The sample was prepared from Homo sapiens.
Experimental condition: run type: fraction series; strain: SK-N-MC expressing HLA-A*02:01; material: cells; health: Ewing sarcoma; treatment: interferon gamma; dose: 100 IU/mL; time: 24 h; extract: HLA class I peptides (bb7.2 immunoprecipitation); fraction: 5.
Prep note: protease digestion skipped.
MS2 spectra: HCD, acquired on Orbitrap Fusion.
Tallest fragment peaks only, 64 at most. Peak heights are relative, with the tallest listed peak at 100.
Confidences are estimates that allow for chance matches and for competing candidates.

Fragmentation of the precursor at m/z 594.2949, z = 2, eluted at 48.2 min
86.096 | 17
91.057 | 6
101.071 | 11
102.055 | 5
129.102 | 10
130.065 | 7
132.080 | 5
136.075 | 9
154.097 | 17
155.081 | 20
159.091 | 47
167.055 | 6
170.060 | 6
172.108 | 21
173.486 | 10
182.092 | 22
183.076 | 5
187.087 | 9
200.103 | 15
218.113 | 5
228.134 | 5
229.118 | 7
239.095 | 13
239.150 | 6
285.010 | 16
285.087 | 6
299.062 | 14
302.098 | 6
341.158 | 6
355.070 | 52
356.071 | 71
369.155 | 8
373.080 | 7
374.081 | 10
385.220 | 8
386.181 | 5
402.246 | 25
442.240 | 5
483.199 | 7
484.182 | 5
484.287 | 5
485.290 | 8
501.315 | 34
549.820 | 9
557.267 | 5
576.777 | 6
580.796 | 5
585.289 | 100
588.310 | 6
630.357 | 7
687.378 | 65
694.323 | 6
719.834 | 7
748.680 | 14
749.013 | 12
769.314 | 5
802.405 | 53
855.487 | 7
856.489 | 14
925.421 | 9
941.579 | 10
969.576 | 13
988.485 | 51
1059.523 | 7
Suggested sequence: QAWDGEVRQV [0.99]
Molecular formula: C51H78N16O17; Monoisotopic mass: 1186.5731 Da; Error: +1.8 ppm; Explained intensity: 55%; Protein: Ubiquitin carboxyl-terminal hydrolase 5 (USP5, P45974); Residues: 167-176; Taxon: Homo sapiens; Order not shown by the fragments: R8-V10
Fragment annotation: precursor-H2O++ at 585.289 | y6 at 687.378 | y7 at 802.405 | y8 at 988.485 | imm. W at 159.091 | y4 at 501.315 | y3 at 402.246 | b2-H2O at 182.092 | a2 at 172.108 | b2 at 200.103 | a1 at 101.071 | b8-NH3 at 925.421 | y3-NH3 at 385.220 | b3-NH3 at 369.155 | b4-H2O at 483.199 | y5 at 630.357 | y2-NH3 at 229.118 | y9 at 1059.523 | int DGE at 302.098 | b3 at 386.181 | b4-NH3 at 484.182 | int GEVR at 442.240 | y4-NH3 at 484.287 | b2-NH3 at 183.076 | y2-H2O at 228.134 | imm. E at 102.055 | b7-NH3 at 769.314